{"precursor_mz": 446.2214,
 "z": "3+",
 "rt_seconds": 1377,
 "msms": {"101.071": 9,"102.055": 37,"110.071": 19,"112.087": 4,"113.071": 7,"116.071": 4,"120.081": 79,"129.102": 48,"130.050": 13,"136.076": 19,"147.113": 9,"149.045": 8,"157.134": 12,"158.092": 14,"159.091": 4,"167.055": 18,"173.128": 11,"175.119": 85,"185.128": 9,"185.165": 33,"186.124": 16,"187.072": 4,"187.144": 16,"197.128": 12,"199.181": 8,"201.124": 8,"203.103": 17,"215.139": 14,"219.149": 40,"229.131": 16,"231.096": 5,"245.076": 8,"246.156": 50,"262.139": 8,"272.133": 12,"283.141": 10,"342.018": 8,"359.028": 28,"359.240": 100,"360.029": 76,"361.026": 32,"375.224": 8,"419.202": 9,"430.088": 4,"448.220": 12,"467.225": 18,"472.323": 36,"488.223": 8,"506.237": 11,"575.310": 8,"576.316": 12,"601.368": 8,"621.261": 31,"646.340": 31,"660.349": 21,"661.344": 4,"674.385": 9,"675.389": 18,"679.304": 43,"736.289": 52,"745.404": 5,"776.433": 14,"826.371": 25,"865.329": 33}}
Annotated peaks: {"102.055": "immonium E", "112.087": "immonium R-17", "120.081": "immonium F", "157.134": "internal IA-28", "158.092": "y1-17", "175.119": "y1", "185.128": "internal IA", "229.131": "y2-17", "245.076": "internal DE", "246.156": "y2", "272.133": "b2", "359.240": "y3", "419.202": "b3", "472.323": "y4", "488.223": "b4-18", "506.237": "b4", "601.368": "y5", "621.261": "b5", "736.289": "b6", "865.329": "b7"}
Putative IDs:
1. RDFSDDEIIAR - 0.99
PTMs: none | Error: +0.4 ppm | Intensity explained: 45% | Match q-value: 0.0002

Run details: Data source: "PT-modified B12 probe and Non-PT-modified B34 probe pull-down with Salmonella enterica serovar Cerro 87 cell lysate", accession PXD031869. Sample source (organism): Salmonella enterica subsp. enterica serovar Cerro. Recorded for this sample: strain: Cerro 87; material: cell lysate pull-down; medium: LB; treatment: PT-modified DNA probe B12 pull-down. For digestion, trypsin was used. Mass spectrometer: Q Exactive.